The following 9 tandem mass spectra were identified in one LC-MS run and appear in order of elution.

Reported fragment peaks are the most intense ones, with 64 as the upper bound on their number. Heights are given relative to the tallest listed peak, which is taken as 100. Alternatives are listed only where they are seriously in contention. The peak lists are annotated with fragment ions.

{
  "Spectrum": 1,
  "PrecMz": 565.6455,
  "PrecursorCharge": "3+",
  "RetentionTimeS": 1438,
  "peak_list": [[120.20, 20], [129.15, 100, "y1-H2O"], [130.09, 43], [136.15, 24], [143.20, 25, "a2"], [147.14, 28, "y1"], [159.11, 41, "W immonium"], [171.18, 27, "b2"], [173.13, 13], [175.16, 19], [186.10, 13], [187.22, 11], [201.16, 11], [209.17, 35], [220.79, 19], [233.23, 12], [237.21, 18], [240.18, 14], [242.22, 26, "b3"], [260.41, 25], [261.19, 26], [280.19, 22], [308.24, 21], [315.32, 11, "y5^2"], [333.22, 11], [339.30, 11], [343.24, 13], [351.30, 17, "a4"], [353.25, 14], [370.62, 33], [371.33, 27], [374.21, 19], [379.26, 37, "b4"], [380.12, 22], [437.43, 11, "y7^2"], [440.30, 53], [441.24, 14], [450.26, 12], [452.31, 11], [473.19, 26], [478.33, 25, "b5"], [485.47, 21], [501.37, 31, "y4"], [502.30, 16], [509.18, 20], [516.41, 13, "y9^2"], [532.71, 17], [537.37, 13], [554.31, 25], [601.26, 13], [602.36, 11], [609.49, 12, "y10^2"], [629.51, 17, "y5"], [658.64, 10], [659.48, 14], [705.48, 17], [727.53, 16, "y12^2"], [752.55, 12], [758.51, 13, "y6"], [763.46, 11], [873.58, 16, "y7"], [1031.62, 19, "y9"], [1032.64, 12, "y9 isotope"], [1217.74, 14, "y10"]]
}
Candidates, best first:
1. VAAHVWSADEKLQLK | 0.99
Theoretical neutral mass: 1693.9152 Da; Precursor error: -0.3 ppm; Organism: Escherichia coli; Order taken from the database: V1-A2, S7-A8, L12-L14

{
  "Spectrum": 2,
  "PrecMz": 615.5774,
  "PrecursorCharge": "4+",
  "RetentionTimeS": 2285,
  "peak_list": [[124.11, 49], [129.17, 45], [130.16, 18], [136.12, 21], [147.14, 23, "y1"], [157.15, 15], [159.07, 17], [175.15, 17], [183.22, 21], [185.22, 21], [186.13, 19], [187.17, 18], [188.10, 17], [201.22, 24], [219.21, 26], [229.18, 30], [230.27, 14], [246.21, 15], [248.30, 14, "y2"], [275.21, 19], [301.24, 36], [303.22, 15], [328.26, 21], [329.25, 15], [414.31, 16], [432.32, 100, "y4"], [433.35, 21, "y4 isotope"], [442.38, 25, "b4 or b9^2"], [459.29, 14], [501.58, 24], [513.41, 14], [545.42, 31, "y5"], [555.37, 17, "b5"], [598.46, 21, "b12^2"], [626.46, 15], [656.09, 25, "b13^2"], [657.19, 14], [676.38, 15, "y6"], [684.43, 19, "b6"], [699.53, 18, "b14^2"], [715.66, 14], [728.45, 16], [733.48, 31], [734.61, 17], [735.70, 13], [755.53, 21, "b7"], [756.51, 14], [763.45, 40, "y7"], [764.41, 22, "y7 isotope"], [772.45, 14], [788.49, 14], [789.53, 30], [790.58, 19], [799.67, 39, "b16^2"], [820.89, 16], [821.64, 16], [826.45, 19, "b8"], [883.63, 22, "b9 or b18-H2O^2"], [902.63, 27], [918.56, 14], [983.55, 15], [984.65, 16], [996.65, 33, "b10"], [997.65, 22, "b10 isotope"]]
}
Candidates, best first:
1. VRDALEAAGLKADSAEVSMIPSTK | 0.99
Theoretical neutral mass: 2458.2737 Da; Precursor error: +2.7 ppm; Organism: Escherichia coli; Order taken from the database: V1-L5, G9-L10, K11-A12, A15-E16, P21-S22

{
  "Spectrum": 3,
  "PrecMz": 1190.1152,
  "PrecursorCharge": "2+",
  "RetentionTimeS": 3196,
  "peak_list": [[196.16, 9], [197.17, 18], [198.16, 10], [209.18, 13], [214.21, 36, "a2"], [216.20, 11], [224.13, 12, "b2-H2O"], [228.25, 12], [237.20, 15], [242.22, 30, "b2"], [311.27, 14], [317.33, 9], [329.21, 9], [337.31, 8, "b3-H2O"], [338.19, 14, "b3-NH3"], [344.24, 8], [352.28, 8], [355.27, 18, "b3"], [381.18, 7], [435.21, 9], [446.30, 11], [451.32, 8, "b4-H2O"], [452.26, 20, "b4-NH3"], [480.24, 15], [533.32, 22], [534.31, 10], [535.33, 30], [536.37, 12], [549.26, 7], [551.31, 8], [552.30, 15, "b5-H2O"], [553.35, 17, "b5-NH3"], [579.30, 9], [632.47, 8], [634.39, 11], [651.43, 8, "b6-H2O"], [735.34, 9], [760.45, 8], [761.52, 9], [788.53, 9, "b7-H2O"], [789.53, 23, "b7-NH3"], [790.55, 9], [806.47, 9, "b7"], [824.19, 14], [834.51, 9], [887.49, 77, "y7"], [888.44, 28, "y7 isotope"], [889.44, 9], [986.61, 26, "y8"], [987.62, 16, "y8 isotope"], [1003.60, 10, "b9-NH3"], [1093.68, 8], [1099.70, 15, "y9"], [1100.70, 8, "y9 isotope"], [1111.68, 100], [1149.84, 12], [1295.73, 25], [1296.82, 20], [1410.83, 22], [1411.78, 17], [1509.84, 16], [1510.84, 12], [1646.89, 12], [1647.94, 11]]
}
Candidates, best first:
1. QLINTVHVDM[Oxidation]LIVPLRDEEE | 0.90
Theoretical neutral mass: 2378.2152 Da; Precursor error: +0.3 ppm; Organism: Escherichia coli; Order taken from the database: Q1-L2, N4-H7, V8-L11, P14-E20

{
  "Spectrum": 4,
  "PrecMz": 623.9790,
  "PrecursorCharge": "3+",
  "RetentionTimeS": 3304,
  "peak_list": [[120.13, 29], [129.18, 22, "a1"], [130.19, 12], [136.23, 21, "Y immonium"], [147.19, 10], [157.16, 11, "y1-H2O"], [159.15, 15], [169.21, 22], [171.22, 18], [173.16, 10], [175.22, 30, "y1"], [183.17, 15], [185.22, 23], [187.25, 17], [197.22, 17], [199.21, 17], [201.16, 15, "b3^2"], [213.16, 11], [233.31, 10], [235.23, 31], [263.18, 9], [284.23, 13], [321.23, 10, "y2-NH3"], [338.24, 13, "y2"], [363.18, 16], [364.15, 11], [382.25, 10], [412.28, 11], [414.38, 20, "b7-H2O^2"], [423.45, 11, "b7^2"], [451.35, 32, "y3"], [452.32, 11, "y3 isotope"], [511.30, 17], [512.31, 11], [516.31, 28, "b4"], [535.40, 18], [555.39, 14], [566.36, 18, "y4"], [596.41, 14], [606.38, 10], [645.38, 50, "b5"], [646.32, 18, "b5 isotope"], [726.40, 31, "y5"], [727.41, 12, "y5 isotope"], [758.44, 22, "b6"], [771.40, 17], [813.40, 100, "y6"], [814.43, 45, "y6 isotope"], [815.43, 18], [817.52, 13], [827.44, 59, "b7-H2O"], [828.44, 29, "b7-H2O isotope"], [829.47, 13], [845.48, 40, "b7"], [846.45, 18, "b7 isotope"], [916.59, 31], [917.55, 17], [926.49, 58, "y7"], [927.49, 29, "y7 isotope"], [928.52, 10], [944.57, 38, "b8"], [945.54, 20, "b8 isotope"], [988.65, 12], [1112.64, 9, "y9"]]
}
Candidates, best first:
1. RIMDELSVISC[Carbamidomethyl]DLYR | 0.99
Theoretical neutral mass: 1868.9125 Da; Precursor error: +1.5 ppm; Organism: Escherichia coli; Order taken from the database: R1-M3

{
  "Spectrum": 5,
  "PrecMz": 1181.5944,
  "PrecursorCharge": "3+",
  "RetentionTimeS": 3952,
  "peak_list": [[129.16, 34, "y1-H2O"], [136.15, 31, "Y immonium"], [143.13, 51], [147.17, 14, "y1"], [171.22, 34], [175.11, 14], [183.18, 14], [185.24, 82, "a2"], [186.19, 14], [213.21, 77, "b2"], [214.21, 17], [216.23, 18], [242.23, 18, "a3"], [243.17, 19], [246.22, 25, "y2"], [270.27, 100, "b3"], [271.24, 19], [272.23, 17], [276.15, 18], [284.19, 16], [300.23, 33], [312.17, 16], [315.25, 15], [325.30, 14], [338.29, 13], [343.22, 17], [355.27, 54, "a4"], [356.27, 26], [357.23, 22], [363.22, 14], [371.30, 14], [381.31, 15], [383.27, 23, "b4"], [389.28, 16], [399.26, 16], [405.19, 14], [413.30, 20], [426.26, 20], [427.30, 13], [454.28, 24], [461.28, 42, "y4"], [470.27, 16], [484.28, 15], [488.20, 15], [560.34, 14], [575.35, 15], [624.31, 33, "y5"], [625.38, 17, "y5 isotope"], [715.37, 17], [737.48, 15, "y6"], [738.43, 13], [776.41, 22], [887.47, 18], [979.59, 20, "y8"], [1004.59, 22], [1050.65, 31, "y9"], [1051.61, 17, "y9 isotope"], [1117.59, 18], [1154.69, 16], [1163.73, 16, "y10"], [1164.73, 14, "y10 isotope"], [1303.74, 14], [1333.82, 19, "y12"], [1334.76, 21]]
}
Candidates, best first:
1. VLGIETSC[Carbamidomethyl]DETGIAIYDDEKGLLANQLYSQVK | 0.90
Theoretical neutral mass: 3541.7498 Da; Precursor error: +3.3 ppm; Organism: Escherichia coli; Order taken from the database: V1-L2, E5-K20, G21-L22, N25-Q26, S29-Q30

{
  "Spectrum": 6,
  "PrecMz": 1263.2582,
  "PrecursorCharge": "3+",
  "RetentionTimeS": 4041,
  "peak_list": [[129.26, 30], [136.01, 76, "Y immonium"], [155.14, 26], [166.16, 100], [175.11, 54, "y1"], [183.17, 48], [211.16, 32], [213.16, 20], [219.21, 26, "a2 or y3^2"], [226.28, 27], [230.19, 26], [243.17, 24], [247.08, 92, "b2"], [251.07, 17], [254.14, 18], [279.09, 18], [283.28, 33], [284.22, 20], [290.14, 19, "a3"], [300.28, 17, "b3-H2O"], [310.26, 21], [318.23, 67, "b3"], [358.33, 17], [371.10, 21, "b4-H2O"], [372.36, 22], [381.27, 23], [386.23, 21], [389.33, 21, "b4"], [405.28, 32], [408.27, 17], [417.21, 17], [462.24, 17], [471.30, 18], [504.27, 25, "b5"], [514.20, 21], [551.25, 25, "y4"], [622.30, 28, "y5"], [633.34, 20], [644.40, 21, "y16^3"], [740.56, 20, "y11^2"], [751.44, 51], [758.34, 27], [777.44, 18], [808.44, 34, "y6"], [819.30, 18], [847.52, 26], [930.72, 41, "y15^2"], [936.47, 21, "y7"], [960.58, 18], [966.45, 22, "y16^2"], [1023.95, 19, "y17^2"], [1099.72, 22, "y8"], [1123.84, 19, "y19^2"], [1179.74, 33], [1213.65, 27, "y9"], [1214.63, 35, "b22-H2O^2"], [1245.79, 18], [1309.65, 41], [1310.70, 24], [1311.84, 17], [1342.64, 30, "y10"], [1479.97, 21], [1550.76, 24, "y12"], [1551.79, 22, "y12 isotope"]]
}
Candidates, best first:
1. VM[Oxidation]AADYENQLDEFSLDAPIVAHENYQWANYVR | 0.90
Theoretical neutral mass: 3786.7260 Da; Precursor error: +7.1 ppm; Organism: Escherichia coli; Order taken from the database: V1-M2, Y6-F13, S14-L15, P18-V20, N29-V31

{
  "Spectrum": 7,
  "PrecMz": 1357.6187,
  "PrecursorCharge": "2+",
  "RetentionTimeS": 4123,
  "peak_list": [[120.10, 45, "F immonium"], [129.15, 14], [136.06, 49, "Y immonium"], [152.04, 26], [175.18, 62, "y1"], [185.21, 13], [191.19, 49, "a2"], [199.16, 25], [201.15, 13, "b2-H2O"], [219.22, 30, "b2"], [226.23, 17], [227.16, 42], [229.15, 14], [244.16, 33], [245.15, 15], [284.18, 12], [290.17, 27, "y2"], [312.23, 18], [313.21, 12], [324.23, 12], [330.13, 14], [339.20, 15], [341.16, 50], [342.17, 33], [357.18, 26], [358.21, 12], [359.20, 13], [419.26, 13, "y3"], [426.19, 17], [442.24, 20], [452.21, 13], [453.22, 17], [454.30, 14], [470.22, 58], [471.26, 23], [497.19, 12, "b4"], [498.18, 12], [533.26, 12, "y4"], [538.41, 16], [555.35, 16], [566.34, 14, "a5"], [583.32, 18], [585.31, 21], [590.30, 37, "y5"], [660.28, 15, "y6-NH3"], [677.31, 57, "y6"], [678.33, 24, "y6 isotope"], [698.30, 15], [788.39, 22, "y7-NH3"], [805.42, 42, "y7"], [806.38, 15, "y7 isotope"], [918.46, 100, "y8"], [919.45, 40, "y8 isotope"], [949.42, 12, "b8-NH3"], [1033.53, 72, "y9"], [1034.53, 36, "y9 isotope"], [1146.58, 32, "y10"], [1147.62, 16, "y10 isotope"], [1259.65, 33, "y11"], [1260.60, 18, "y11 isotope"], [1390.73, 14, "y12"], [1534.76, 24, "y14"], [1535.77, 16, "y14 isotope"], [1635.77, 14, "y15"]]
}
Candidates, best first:
1. AFYDPENELTGSMLIDLQSGNEDR | 0.99
Theoretical neutral mass: 2713.2177 Da; Precursor error: +1.9 ppm; Organism: Escherichia coli; Order taken from the database: A1-F2, Y3-D4, P5-L9, G11-S12

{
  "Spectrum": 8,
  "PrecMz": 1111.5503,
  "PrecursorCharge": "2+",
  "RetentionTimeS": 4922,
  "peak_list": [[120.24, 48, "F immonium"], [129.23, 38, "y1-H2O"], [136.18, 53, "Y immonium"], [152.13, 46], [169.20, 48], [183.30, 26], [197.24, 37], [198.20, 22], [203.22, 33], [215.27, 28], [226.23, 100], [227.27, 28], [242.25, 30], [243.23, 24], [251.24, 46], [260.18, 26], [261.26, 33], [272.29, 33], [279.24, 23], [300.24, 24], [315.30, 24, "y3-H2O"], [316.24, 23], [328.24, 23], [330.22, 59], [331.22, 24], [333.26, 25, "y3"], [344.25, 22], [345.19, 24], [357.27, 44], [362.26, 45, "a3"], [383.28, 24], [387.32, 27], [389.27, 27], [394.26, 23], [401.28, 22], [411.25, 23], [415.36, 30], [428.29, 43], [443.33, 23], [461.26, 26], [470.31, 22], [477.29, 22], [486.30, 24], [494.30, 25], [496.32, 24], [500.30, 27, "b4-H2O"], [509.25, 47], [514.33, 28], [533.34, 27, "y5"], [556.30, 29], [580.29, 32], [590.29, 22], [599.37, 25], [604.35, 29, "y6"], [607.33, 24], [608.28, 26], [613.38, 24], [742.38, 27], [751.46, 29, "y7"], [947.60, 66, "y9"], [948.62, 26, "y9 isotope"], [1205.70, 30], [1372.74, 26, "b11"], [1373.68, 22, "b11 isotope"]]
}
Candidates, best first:
1. EYPQMAQWLQPVFASLDAK | 0.90
Theoretical neutral mass: 2221.0878 Da; Precursor error: -0.8 ppm; Organism: Escherichia coli; Order taken from the database: E1-Q10, S15-L16, D17-K19

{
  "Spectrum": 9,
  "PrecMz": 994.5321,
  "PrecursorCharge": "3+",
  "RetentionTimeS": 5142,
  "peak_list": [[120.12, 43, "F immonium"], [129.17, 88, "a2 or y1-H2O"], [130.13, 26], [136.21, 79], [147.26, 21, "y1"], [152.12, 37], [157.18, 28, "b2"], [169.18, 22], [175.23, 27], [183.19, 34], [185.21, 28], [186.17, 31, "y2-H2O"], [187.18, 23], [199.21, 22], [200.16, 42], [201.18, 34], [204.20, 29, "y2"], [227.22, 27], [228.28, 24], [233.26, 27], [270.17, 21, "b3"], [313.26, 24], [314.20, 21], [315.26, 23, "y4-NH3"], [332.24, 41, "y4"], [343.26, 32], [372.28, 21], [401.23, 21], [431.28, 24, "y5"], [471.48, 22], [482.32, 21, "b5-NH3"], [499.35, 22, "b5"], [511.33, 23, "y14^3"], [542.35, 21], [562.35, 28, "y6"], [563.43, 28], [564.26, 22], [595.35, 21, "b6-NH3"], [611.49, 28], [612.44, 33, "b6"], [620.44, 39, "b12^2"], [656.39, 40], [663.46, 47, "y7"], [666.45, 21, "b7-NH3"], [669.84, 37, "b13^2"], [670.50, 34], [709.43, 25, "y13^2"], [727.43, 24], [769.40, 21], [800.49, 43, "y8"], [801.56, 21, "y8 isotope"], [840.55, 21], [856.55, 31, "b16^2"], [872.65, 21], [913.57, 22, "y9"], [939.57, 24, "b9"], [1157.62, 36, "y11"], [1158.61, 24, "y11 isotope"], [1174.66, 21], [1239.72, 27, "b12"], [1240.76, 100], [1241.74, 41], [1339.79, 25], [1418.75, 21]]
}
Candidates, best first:
1. GVLNDLAKQEGNVILFIDELHTMVGAGK | 0.99
Theoretical neutral mass: 2980.5692 Da; Precursor error: +1.8 ppm; Organism: Escherichia coli; Order taken from the database: G1-V2, N4-D5, A7-Q9, E10-N12, D18-E19, G25-A26

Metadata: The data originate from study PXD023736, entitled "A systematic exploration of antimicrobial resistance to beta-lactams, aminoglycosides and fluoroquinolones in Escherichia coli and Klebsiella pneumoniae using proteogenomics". The sample was obtained from Escherichia coli. Sample details: material: cell pellet; medium: Mueller-Hinton II broth; time: overnight culture. The protease used was trypsin. Acquired on Orbitrap Fusion Lumos with HCD. Fragment masses are of low resolution, good to about 0.5 m/z.